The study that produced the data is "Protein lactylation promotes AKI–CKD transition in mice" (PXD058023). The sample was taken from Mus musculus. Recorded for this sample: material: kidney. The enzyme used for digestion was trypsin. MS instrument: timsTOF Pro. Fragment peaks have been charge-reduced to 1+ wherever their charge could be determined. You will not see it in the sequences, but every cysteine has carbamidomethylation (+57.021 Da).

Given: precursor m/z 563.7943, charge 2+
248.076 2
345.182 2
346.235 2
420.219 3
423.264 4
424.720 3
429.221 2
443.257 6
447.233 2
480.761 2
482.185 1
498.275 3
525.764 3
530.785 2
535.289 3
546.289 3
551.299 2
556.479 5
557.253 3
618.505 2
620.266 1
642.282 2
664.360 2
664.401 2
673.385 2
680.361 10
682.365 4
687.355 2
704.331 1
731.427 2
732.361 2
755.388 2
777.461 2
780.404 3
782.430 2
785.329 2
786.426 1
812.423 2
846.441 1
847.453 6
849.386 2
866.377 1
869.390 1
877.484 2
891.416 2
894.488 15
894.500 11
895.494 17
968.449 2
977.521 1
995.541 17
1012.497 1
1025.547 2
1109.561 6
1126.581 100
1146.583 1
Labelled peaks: 423.264 -> y3 +YIK | 680.361 -> y5 +EQ | 894.488 -> y6 +K[hydroxyisobutyryl] | 995.541 -> y7 +T | 498.275 -> y7^2+ | 447.233 -> b3 +MTK[hydroxyisobutyryl] | 704.331 -> b5 +EQ | 977.521 -> y7-H2O | 429.221 -> b3-H2O | 849.386 -> b6-H2O | 1126.581 -> precursor | 895.494 -> y6 isotope
Possible identities:
1. MTK[hydroxyisobutyryl]EQYIK (fairly confident, 90%)
Mods: hydroxyisobutyrylation on K3 | Elemental formula: C50H83N11O16S | Mass error: +0.0 ppm | Cleavages seen: 4 of 7 | Measured neutral mass: 1125.574 Da | Order not fixed by the main ion series: E4-Q5, Y6-K8